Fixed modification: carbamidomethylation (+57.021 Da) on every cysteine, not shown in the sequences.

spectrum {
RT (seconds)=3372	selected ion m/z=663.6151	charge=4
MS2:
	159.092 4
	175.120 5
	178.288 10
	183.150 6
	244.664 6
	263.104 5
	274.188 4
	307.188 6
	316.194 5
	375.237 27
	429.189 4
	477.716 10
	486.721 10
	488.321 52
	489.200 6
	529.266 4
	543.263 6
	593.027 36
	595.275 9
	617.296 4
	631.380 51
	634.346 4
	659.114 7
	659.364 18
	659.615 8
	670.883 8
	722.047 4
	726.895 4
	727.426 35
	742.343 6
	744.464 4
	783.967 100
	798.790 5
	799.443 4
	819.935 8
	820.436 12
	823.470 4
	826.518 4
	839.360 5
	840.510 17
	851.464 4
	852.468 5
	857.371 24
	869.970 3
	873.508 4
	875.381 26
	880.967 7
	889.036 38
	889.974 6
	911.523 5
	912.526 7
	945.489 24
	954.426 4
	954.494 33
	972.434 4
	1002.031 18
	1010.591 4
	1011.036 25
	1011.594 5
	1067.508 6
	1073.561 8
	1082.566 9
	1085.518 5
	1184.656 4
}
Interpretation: no confident match
Neutral mass: 2650.431 Da

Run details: Sample organism: Escherichia coli. Digestion was done with trypsin. Recorded with HCD fragmentation (instrument: Orbitrap Fusion Lumos).